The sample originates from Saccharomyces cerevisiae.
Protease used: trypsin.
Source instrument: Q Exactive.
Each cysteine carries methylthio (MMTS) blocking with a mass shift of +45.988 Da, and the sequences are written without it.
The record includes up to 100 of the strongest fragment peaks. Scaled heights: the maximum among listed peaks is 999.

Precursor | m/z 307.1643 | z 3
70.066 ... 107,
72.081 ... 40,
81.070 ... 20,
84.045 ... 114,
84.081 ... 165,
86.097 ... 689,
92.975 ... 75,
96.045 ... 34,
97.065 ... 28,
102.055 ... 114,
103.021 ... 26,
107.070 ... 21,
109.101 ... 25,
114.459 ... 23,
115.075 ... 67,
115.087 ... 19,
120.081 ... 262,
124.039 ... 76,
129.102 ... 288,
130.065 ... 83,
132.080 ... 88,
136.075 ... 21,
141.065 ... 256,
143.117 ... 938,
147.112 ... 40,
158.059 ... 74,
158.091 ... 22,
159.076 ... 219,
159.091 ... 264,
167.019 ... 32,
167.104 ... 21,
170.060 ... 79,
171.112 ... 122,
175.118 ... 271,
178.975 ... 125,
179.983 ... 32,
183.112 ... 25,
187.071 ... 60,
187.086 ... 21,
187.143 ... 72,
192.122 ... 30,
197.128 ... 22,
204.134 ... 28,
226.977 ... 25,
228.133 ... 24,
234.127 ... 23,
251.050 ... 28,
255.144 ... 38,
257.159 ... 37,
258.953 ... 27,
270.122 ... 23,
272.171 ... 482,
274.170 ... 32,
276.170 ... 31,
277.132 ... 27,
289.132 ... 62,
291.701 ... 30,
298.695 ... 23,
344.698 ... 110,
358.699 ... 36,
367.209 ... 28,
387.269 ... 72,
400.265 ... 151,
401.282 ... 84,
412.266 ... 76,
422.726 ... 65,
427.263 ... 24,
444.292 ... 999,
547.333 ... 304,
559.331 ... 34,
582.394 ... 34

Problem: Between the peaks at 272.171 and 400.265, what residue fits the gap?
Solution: gap=128.094; residue=lysine (K); residue mass=128.095

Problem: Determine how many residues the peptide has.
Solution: 7 residues.

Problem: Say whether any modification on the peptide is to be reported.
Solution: None.

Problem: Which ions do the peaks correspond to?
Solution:
- 175.12: y1 +R
- 272.17: y2 +P
- 400.27: y3 +K
- 547.33: y4 +F
- 274.17: y4²⁺
- 367.21: y5²⁺ +W
- 187.07: b2 +GE
- 158.09: y1-NH3
- 255.14: y2-NH3
- 192.12: y3-NH3²⁺
- 358.70: y5-NH3²⁺
- 422.73: y6-H2O²⁺
- 159.08: a2
- 70.07: Imm-P
- 84.05: Imm-E-H2O
- 84.08: Imm-K-NH3
- 102.06: Imm-E
- 120.08: Imm-F
- 159.09: Imm-W

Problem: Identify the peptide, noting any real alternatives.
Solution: GEWFKPR [very strong]

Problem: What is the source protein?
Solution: C-1-tetrahydrofolate synthase, cytoplasmic (ADE3, P07245), residues 221 to 227.

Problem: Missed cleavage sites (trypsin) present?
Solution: Zero.

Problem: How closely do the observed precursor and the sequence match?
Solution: Error -0.1 ppm vs. calculated m/z 307.1643.